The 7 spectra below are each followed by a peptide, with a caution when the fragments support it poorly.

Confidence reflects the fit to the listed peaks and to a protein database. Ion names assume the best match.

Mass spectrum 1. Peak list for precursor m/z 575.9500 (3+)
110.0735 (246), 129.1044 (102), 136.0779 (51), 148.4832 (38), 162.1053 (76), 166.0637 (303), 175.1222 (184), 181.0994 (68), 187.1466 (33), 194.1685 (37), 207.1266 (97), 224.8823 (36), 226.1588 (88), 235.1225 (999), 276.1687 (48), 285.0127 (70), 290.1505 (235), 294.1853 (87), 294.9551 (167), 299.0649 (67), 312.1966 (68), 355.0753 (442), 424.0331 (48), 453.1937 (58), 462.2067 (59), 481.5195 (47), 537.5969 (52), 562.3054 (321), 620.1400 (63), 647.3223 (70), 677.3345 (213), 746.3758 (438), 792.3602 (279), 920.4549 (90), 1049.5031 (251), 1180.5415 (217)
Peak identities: b(2) 235.1225; y(13)++ 746.3758; y(5) 562.3054; y(7) 792.3602; b(9) 1049.5031; H immonium 110.0735; y(10) 1180.5415; b(6) 677.3345; y(1) 175.1222; a(2) 207.1266; y(8) 920.4549; internal-PTL-H2O 294.1853; y(11)++ 647.3223; internal-PTL 312.1966; y(2) 276.1687
Interpretation: PHPTLMEKDDSAQTR
Confidence in the match: 99%
Modifications: none
Chemical formula: C71H116N22O26S
Protein match: E3 ubiquitin-protein ligase RING2 (RNF2, Q99496)
Residues the ladder does not order: P1-H2, P3-T4, S11-Q13

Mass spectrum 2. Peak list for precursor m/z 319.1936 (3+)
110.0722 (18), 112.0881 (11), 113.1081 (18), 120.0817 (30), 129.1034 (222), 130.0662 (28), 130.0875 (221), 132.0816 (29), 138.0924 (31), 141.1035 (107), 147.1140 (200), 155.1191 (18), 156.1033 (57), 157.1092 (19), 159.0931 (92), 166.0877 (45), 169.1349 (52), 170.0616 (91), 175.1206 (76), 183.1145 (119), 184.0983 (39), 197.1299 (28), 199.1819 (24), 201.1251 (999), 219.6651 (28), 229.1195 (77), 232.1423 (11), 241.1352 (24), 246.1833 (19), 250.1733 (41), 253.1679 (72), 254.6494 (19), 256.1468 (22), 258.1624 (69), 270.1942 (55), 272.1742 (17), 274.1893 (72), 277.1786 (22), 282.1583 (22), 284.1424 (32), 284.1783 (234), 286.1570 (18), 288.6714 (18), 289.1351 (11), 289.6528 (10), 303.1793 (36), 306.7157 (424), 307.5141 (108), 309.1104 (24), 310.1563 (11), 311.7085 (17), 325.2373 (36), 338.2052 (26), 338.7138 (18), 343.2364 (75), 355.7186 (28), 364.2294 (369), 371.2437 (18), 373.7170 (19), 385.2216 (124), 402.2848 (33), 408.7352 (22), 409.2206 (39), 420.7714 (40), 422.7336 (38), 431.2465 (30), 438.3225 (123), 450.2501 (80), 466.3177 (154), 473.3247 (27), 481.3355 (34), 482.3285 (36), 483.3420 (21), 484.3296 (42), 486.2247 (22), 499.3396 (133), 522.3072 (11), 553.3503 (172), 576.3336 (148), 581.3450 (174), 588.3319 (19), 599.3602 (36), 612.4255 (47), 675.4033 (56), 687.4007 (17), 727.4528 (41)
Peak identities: a(2) 201.1251; y(5)++ 306.7157; y(6)++ 364.2294; y(1)-H2O 129.1034; y(1)-NH3 130.0875; y(1) 147.1140; internal-IRPV 466.3177; y(4) 499.3396; internal-DIR 385.2216; b(2) 229.1195; y(3) 343.2364; internal-IR 270.1942; internal-PV-CO 169.1349; y(5) 612.4255; y(4)++ 250.1733; y(6) 727.4528; y(7)++ 420.7714; internal-PV 197.1299; y(6)-NH3++ 355.7186; y(2) 246.1833; R-NH3 immonium 112.0881
Interpretation: DLDIRPVK
Confidence in the match: 99%
Modifications: none
Chemical formula: C42H74N12O13
Protein match: Protein Wnt-11 (WNT11, O96014)
Residues the ladder does not order: none

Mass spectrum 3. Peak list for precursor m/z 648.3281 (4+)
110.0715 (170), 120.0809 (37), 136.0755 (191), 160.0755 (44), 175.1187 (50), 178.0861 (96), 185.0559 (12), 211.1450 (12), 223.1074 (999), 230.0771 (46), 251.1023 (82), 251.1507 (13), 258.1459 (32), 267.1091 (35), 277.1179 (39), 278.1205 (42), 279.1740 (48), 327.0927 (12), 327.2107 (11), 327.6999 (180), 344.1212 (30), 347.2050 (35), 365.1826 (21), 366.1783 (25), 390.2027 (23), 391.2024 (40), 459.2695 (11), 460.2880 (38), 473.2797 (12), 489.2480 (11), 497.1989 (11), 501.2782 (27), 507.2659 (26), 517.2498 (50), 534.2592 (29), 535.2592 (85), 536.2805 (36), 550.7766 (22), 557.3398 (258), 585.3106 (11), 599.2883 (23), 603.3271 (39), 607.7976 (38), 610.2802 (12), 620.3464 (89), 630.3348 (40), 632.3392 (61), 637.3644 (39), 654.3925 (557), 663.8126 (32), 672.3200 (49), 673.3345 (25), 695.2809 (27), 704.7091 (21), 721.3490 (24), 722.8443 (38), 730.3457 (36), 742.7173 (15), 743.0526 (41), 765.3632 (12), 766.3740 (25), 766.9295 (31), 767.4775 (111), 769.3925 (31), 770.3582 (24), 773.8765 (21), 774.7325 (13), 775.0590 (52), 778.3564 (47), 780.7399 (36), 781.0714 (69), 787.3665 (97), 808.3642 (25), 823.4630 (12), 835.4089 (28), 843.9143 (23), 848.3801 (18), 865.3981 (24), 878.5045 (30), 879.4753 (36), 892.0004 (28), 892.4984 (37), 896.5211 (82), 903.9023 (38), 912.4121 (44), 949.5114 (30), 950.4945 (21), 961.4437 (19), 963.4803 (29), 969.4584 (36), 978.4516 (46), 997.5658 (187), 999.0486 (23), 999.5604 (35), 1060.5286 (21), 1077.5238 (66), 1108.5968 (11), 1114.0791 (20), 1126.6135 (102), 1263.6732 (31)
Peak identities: a(2) 223.1074; y(6) 654.3925; y(5) 557.3398; Y immonium 136.0755; y(9) 997.5658; y(6)++ 327.6999; H immonium 110.0715; y(7) 767.4775; y(10) 1126.6135; y(8) 896.5211; b(2) 251.1023; y(21)+++ isotope 781.0714; y(11)++ 632.3392; y(1) 175.1187; y(5)++ 279.1740; internal-NN[+0.9840] 230.0771; b(16)++ 912.4121; y(6)-NH3 637.3644; b(16)-NH3++ 903.9023; y(4) 460.2880; y(16)++ isotope 892.4984; y(21)+++ 780.7399; internal-HE 267.1091; y(3) 347.2050; y(14)++ 766.9295; y(11) 1263.6732; internal-NN[+0.9840]N 344.1212; y(8)-H2O 878.5045; y(17)++ 949.5114; y(16)++ 892.0004; internal-DHL 366.1783; y(18)++ 999.0486; y(20)+++ 742.7173; internal-HL 251.1507; y(15)++ 823.4630; internal-LP 211.1450; y(10)-H2O 1108.5968; internal-HETE 497.1989
Interpretation: SYNN[+0.9840]NVDHLGIVHETELPPLTAR
Confidence in the match: 35%
Other contenders: SYN[+0.9840]NNVDHLGIVHETELPPLTAR (confidence 35%); SYNNN[+0.9840]VDHLGIVHETELPPLTAR (confidence 30%)

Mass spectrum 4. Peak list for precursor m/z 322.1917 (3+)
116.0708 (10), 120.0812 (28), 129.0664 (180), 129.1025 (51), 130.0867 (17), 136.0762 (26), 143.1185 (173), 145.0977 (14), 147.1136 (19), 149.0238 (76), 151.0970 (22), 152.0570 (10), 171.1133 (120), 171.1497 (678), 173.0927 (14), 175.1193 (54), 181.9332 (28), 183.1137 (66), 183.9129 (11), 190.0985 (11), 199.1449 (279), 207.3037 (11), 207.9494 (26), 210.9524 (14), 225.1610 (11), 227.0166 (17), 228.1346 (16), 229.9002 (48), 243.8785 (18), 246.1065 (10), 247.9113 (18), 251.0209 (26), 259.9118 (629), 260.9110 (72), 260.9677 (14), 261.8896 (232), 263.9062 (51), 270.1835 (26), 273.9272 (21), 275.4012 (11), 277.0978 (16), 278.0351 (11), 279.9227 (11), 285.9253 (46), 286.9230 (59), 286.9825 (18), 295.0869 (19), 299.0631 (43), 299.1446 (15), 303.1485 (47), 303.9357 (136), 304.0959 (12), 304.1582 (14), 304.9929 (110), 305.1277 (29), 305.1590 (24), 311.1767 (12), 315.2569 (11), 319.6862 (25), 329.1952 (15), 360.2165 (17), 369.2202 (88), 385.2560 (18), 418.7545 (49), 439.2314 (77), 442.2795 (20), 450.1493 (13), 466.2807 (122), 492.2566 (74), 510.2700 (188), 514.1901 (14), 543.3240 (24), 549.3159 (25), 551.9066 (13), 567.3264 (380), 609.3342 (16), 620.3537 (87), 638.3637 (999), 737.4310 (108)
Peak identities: y(5) 638.3637; y(4) 567.3264; b(2) 129.0664; y(3) 466.2807; y(6) 737.4310; y(6)++ 369.2202; y(5)-H2O 620.3537; internal-ATYR 492.2566; y(1)-H2O 129.1025; y(7)++ 418.7545; internal-AVV 270.1835; Y immonium 136.0762; y(5)++ 319.6862; y(4)-H2O 549.3159; y(1) 147.1136; y(6)-H2O++ 360.2165; y(1)-NH3 130.0867; b(3) 228.1346
Interpretation: GAVVATYRK
Confidence in the match: 99%
Modifications: none
Chemical formula: C43H73N13O12
Protein match: Deaminated glutathione amidase (NIT1, Q86X76)
Residues the ladder does not order: G1-A2, Y7-R8

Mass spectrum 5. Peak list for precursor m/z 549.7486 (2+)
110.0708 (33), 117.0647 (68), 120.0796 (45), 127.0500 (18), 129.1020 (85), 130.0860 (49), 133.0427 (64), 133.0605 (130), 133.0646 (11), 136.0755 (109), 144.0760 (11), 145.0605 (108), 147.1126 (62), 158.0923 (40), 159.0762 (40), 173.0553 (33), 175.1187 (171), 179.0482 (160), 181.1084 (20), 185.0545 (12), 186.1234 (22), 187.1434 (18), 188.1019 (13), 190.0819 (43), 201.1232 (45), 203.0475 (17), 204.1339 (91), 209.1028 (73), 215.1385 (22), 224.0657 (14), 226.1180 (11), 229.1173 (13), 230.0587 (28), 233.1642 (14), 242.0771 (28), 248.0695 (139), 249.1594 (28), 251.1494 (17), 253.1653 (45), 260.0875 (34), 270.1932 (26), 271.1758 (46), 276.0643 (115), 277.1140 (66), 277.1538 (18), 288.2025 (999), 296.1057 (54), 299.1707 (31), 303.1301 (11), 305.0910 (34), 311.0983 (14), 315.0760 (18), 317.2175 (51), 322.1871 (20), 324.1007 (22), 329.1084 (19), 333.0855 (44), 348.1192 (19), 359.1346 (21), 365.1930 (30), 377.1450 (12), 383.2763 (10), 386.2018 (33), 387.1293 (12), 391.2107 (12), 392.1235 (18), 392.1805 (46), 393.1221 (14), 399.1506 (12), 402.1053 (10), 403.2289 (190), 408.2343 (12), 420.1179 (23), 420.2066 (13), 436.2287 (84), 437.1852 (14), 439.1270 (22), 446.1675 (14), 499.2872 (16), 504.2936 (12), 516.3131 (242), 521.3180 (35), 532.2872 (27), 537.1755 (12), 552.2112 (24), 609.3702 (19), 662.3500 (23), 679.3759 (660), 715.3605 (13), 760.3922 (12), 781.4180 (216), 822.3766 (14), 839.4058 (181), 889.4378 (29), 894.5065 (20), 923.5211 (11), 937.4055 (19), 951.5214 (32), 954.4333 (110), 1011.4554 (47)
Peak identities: y(2) 288.2025; y(5) 679.3759; y(4) 516.3131; y(3) 403.2289; y(6) 839.4058; y(1) 175.1187; internal-N[+0.9840]C[+57.0215]-CO 248.0695; internal-N[+0.9840]C[+57.0215] 276.0643; y(7) 954.4333; Y immonium 136.0755; b(2) 145.0605; a(2) 117.0647; C(cam) immonium 133.0427; internal-C[+57.0215]Y-CO 296.1057; y(8) 1011.4554; internal-YLD 392.1805; y(2)-NH3 271.1758; internal-LD-CO 201.1232; internal-GN[+0.9840]C[+57.0215] 333.0855; y(1)-NH3 158.0923; b(3) 260.0875; y(3)-NH3 386.2018; internal-GN[+0.9840] 173.0553; internal-YL-CO 249.1594; b(3)-H2O 242.0771; y(2)-H2O 270.1932; internal-N[+0.9840]C[+57.0215]YL 552.2112; b(4) 420.1179; y(5)-NH3 662.3500; internal-C[+57.0215]Y 324.1007; internal-N[+0.9840]C[+57.0215]Y 439.1270; y(7)-NH3 937.4055; b(2)-H2O 127.0500; internal-YL 277.1538; a(4) 392.1235; y(4)-NH3 499.2872; internal-C[+57.0215]YL 437.1852; y(6)-NH3 822.3766; internal-LD 229.1173; y(6)++ 420.2066; b(4)-H2O 402.1053
Interpretation: SGN[+0.9840]C[+57.0215]YLDIR
Confidence in the match: 99%
Modifications: deamidation on N3 and carbamidomethylation on C4
Chemical formula: C45H71N13O17S
Protein match: Fibrillin-1 (FBN1, P35555)
Residues the ladder does not order: none

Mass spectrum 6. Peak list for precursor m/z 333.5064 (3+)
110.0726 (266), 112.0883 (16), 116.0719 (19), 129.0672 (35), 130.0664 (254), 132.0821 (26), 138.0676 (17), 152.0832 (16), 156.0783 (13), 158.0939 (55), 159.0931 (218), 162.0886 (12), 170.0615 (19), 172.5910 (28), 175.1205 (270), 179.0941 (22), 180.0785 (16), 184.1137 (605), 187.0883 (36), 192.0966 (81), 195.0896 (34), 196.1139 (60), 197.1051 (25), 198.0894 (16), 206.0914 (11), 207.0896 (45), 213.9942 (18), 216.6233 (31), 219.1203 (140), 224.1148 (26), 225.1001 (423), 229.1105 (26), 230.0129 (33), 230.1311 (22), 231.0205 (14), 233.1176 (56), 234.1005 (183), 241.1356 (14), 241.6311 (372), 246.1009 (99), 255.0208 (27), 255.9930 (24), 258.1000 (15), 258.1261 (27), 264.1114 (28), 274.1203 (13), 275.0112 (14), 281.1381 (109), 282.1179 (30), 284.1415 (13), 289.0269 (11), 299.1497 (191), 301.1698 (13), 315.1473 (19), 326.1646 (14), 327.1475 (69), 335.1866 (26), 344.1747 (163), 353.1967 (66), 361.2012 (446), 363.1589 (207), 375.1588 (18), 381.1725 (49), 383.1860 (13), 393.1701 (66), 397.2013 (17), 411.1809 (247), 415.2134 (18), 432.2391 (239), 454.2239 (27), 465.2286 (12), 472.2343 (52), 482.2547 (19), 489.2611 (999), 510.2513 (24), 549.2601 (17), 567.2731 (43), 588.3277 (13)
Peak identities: y(4) 489.2611; y(2) 361.2012; b(2) 225.1001; y(1) 175.1205; H immonium 110.0726; b(3) 411.1809; y(3) 432.2391; W immonium 159.0931; y(2)-NH3 344.1747; b(3)-H2O 393.1701; y(1)-NH3 158.0939; y(4)-NH3 472.2343; b(2)-H2O 207.0896; b(5) 567.2731; internal-GA 129.0672; y(3)++ 216.6233; y(2)-NH3++ 172.5910; internal-AW 258.1261; a(2) 197.1051; b(4) 510.2513; internal-AW-CO 230.1311; a(4) 482.2547; internal-GAW 315.1473; y(3)-NH3 415.2134; b(5)-H2O 549.2601; R-NH3 immonium 112.0883; b(5)++ 284.1415; y(5) 588.3277; a(3) 383.1860; internal-SW 274.1203; b(3)++ 206.0914
Interpretation: HSWVGAWR
Confidence in the match: 99%
Modifications: none
Chemical formula: C47H63N15O10
Protein match: Killer cell lectin-like receptor subfamily G member 2 (KLRG2, A4D1S0)
Residues the ladder does not order: H1-S2

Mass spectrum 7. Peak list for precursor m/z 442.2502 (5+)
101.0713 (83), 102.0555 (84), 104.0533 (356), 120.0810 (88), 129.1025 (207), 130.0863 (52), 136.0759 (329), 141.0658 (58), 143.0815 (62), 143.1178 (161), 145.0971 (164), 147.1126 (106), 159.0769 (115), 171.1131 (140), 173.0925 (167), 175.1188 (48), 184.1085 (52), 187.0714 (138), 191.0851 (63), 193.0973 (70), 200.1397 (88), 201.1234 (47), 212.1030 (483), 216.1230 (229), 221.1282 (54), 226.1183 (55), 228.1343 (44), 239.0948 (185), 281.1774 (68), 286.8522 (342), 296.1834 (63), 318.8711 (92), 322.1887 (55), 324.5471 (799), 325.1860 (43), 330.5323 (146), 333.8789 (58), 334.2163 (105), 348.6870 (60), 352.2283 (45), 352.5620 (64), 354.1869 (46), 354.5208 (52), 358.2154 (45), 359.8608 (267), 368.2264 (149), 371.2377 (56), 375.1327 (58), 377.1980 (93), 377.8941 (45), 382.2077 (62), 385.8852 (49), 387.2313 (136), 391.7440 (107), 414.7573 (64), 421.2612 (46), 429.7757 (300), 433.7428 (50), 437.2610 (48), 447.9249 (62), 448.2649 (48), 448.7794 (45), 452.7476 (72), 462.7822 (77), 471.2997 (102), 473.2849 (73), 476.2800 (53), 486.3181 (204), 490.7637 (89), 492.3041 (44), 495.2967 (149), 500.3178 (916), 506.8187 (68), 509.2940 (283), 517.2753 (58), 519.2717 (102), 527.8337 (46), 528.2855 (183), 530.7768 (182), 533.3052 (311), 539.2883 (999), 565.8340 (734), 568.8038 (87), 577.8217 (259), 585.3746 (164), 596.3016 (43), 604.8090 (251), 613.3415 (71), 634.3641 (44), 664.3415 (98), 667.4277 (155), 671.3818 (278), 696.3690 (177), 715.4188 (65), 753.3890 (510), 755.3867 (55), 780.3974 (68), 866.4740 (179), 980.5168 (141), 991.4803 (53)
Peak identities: y(10)++ 539.2883; b(8)++ 500.3178; b(9)++ 565.8340; y(7) 753.3890; internal-PN 212.1030; M immonium 104.0533; Y immonium 136.0759; y(5) 533.3052; b(11)++ 671.3818; y(10)+++ 359.8608; y(11)++ 604.8090; y(1)-H2O 129.1025; y(10)-NH3++ 530.7768; y(8) 866.4740; y(6) 696.3690; internal-IG-CO 143.1178; y(9) 980.5168; internal-IG 171.1131; b(6)++ 387.2313; y(1) 147.1126; y(7)++ 377.1980; y(9)++ 490.7637; internal-NI-CO 200.1397; F immonium 120.0810; Q immonium 101.0713; b(7)+++ 296.1834; b(11)+++ 447.9249; internal-PNIG 382.2077; y(6)++ 348.6870; b(8)+++ 333.8789; y(3)-H2O 371.2377; y(4) 476.2800; internal-PN-CO 184.1085; y(1)-NH3 130.0863; y(8)++ 433.7428; internal-ILM 358.2154; internal-NI 228.1343; internal-PNI 325.1860; y(11)-NH3++ 596.3016
Interpretation: RRFKGQILMPNIGYGSNKK
Confidence in the match: 99%
Modifications: none
Chemical formula: C98H163N31O25S
Protein match: Large ribosomal subunit protein eL32 (RPL32, P62910)
Residues the ladder does not order: R1-Q6, S16-K18

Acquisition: Taxonomy: Homo sapiens. The protease used was trypsin. Precursors were fragmented using HCD.